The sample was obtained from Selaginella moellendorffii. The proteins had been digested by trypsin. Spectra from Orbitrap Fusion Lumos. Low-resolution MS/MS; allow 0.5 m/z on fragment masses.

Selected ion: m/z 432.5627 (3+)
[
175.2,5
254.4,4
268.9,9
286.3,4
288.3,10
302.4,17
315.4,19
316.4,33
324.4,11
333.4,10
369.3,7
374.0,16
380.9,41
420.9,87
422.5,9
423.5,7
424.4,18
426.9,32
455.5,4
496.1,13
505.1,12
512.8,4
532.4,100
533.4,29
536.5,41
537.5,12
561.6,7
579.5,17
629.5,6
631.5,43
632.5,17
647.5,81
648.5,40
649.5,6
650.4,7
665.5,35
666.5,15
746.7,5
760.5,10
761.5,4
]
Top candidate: RPDYVETFLR
Confidence in the match: confident
Chemical formula: C59H90N16O17 | Calculated mass: 1294.6670 Da | Bond coverage: 7 of 9 | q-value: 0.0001 | Order not fixed by the main ion series: R1-P2, T7-F8
Marked peaks: y1 at 175.2, b2 at 254.4, y4^2+ at 268.9, y2 at 288.3, b5^2+ at 316.4, y5-H2O^2+ at 324.4, y5^2+ at 333.4, b3 at 369.3, y6-H2O^2+ at 374.0, b6^2+ at 380.9, b7-H2O^2+ at 422.5, precursor-H2O^3+ at 426.9, y7-H2O^2+ at 455.5, b8-H2O^2+ at 496.1, b8^2+ at 505.1, b4 at 532.4, b4 isotope at 533.4, y4 at 536.5, y4 isotope at 537.5, b5 at 631.5, b5 isotope at 632.5, y5 at 665.5, y5 isotope at 666.5, b6 at 760.5, b6 isotope at 761.5